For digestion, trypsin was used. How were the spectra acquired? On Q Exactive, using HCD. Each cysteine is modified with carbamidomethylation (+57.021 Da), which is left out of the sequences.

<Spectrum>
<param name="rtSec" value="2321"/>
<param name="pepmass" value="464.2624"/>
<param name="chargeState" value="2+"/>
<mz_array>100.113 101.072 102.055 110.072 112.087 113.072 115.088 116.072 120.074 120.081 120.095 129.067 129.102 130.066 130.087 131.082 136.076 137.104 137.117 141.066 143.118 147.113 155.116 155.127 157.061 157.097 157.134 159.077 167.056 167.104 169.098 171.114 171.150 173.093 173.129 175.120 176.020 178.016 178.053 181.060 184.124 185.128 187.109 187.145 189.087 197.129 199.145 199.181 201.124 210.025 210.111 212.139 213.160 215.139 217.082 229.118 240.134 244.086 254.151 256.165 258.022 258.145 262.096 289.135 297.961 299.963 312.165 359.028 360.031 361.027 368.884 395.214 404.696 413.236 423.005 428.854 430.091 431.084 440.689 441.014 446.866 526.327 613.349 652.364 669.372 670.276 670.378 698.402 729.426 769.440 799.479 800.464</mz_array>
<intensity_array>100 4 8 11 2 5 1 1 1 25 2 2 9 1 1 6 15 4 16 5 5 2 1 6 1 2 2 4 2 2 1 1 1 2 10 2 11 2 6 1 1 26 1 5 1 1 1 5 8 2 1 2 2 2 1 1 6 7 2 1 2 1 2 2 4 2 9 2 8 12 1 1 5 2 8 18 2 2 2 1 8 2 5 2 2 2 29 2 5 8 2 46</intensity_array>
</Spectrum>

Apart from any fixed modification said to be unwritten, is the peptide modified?
Yes. Reportable: a heavy SILAC label on R9.

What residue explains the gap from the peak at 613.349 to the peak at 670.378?
Peak-to-peak difference 57.029; matches glycine (G), residue mass 57.021.

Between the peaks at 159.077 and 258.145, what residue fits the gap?
Taking the difference yields 99.068, in agreement with valine (V), residue mass 99.068.

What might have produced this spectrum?
GTVGSILDR[Label:13C(6)15N(4)] (very strong)

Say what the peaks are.
a2 = 131.082, b2-H2O = 141.066, b2 = 159.077, y1 = 185.128, b3-H2O = 240.134, b3 = 258.145, y3 = 413.236, y4 = 526.327, y5 = 613.349, y6-H2O = 652.364, y6 = 670.378, y7 = 769.440

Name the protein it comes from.
ATP-binding cassette sub-family E member 1 (ABCE1, P61221, Homo sapiens), residues 182 to 190.

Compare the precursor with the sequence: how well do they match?
Compared with the calculated m/z (464.2603), the error amounts to +4.5 ppm.

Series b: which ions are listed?
b2 and b3.